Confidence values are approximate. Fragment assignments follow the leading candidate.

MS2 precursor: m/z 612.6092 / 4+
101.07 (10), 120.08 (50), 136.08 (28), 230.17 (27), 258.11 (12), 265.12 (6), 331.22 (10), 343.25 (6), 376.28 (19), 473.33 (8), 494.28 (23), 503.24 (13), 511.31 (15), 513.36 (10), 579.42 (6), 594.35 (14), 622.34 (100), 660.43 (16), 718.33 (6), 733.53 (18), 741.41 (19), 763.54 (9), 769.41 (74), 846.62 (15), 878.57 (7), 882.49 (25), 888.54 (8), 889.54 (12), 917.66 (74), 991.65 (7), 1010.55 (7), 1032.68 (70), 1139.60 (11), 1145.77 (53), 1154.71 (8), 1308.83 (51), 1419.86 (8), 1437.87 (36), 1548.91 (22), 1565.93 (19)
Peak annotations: {"376.28": "y1", "733.53": "y2", "846.62": "y3", "917.66": "y4", "1032.68": "y5", "1145.77": "y6", "1308.83": "y7", "1437.87": "y8", "1565.93": "y9", "331.22": "b1", "494.28": "b2", "622.34": "b3", "769.41": "b4", "882.49": "b5", "1010.55": "b6", "1139.60": "b7", "1419.86": "y8-H2O", "1548.91": "y9-NH3", "594.35": "a3", "741.41": "a4", "258.11": "internal QE", "101.07": "imm(Q)", "120.08": "imm(F)", "136.08": "imm(Y)", "230.17": "intact tag"}
First choice: [+229.1629]-TYQFLQEYLDAIK[+229.1629]K[+229.1629]
Reliability: almost certain
Formula: C107[13C]12H186N21[15N]3O30
Mass error: -0.1 ppm
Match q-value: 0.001
Protein's organism: Homo sapiens

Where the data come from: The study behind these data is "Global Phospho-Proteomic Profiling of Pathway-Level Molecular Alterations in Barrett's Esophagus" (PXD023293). The sample material stems from Homo sapiens. The proteins were cleaved with trypsin. Spectra from Q Exactive HF-X. Fragment m/z values are singly charged equivalents where a charge could be assigned, and as recorded otherwise.